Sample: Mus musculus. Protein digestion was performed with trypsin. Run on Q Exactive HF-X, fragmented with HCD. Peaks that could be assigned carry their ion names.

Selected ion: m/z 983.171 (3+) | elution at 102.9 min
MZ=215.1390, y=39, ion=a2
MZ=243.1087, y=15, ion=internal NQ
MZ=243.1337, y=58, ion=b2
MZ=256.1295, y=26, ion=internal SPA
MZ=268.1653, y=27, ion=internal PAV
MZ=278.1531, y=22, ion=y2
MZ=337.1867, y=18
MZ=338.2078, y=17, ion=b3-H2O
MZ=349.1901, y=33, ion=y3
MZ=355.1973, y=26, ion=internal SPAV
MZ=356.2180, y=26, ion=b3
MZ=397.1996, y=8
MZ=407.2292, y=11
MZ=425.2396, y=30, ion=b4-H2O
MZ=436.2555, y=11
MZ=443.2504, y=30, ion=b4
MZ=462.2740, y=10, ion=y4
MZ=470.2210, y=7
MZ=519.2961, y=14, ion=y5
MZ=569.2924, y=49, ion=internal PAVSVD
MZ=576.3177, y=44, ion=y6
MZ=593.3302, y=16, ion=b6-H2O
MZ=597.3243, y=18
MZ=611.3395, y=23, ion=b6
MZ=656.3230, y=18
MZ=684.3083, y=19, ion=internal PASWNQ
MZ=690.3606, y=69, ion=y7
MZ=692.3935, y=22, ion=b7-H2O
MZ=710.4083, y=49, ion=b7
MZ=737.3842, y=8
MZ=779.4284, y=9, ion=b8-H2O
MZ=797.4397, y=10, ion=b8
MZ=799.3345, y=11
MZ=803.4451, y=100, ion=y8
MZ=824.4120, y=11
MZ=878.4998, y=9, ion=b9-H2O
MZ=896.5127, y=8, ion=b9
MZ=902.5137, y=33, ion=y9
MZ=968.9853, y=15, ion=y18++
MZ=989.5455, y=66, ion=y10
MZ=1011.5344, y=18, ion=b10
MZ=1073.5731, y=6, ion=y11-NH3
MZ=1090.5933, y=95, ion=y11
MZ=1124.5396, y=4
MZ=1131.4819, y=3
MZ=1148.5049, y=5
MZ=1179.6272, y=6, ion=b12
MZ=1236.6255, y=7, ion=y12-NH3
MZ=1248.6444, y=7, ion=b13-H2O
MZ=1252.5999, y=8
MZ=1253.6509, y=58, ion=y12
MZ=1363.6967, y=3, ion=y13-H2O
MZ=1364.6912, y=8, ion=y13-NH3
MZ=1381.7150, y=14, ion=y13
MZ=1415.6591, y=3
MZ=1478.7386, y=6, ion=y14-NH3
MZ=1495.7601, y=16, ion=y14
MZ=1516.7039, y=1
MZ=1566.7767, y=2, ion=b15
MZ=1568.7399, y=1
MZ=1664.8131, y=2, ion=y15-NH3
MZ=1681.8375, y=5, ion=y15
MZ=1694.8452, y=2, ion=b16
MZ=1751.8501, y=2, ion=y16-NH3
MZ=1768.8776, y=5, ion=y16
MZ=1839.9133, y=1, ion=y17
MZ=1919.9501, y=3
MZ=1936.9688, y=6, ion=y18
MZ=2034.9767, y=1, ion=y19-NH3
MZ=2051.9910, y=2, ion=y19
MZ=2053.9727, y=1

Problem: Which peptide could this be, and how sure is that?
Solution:
1) ELLSPAVSVDPASWNQYTSVLNGGLAMK (firm)